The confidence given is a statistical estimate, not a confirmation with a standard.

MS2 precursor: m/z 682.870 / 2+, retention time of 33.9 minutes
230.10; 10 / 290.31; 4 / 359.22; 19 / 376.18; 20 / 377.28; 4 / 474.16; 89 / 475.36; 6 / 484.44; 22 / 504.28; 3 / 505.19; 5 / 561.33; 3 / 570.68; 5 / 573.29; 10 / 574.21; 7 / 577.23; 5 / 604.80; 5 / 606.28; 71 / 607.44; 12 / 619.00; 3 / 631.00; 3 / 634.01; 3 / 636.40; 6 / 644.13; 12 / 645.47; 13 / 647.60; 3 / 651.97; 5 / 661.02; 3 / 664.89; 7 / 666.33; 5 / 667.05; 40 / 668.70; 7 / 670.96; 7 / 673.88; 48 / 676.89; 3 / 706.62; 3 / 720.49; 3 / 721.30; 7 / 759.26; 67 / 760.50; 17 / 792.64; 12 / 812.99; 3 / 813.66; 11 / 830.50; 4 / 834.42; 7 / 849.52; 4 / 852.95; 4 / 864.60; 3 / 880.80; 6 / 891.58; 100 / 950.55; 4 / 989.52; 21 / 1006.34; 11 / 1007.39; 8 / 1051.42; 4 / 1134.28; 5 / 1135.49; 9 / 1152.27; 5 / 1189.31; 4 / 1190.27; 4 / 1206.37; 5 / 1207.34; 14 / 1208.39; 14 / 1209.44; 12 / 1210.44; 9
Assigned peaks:
376.18	y1
721.30	y4
792.64	y5
891.58	y6
1006.34	y7
359.22	b1
474.16	b2
573.29	b3
644.13	b4
989.52	b7
673.88	precursor-H2O^2
377.28	y1 iso1
475.36	b2 iso1
1007.39	y7 iso1
Match: [TMT6plex]-EDVAEDTK[TMT6plex] - favoured; else [TMT6plex]-EDVADETK[TMT6plex] - outside chance

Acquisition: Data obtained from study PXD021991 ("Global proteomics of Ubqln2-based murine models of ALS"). Species listed for the study: Homo sapiens and Mus musculus. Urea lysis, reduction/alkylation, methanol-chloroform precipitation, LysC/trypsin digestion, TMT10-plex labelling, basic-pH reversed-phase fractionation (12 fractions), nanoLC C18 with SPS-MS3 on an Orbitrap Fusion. Conditions of this sample: material: hippocampus; tmt channels: Ubqln2 knockout and wild type littermates mixed; method: TMT10-plex SPS-MS3, Orbitrap Fusion; fraction: 4. Protease for the digest: trypsin. The data were collected using CID fragmentation. Fragment tolerance: 0.5 m/z.